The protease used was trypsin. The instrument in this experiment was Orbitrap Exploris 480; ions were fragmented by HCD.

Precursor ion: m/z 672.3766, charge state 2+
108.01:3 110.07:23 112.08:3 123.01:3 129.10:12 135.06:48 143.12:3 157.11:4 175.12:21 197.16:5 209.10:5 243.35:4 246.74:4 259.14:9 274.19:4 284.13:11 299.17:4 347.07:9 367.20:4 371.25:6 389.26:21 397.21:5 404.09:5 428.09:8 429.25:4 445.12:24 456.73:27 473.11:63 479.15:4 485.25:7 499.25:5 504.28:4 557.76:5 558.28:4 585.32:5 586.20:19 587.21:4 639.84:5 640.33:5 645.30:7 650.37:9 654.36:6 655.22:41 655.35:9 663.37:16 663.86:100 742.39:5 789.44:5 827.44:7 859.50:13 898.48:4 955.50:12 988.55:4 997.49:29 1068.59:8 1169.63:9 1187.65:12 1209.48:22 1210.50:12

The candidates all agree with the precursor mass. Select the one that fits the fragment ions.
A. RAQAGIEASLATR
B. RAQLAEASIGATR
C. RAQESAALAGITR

C, peptide RAQESAALAGITR. Per candidate, the matched b and y ions number 7 for A, 7 for B and 12 for C.

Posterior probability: 99%
Peak assignments: 157.11 [y1-H2O] | 175.12 [y1] | 259.14 [y2-NH3] | 389.26 [y3] | 429.25 [y4-NH3] | 485.25 [b4] | 585.32 [b12^2] | 663.37 [parent-H2O^2] | 663.86 [parent-NH3^2] | 827.44 [b8] | 859.50 [y9] | 898.48 [b9] | 955.50 [b10] | 988.55 [y10] | 1068.59 [b11] | 1169.63 [b12] | 1187.65 [y12]